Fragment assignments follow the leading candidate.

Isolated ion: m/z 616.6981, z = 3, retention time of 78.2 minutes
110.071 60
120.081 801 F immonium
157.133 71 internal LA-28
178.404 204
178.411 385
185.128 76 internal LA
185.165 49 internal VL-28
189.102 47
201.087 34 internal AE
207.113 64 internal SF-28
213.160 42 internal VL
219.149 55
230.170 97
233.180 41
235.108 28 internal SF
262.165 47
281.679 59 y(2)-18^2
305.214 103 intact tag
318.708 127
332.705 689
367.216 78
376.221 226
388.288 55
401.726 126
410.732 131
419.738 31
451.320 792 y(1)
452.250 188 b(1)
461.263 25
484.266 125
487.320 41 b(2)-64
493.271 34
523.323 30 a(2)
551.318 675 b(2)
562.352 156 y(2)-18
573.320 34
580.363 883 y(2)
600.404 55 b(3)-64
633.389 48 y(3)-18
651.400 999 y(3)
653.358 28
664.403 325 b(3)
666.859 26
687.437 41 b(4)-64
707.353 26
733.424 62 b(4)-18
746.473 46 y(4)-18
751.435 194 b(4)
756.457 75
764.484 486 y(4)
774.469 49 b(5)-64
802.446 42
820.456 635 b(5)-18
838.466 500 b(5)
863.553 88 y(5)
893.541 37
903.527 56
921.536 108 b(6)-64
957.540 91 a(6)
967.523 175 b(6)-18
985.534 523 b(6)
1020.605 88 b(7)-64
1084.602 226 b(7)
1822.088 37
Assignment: [TMTpro]-M[Oxidation]VLSSFVLAEK[TMTpro] (99%)
PTMs: a TMTpro tag on the N-terminus, oxidation on M1 and a TMTpro tag on K11
Molecular formula: C72[13C]14H144N14[15N]4O23S
Monoisotopic mass: 1847.0724 Da
Error: +0.1 ppm
Bonds covered: 10 of 10
Source protein: Fatty acid synthase (FASN, P49327)
Location: 2104-2114
Organism: Homo sapiens
Termini: one end was not made by the enzyme
Stretches of unproven order: none

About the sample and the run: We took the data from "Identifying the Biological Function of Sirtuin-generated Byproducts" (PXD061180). The sample analysed here came from Homo sapiens. Sample details: strain: HCT116; material: cell lysate; extract: soluble fraction after 48-58 °C heat gradient; multiplexed treatments: water control, O-acetyl-ADP-ribose, ADP-ribose, nicotinamide, NAD, AMP (1 mM each). Protein digestion was performed with trypsin. Instrument and fragmentation method: Orbitrap Fusion Lumos, HCD.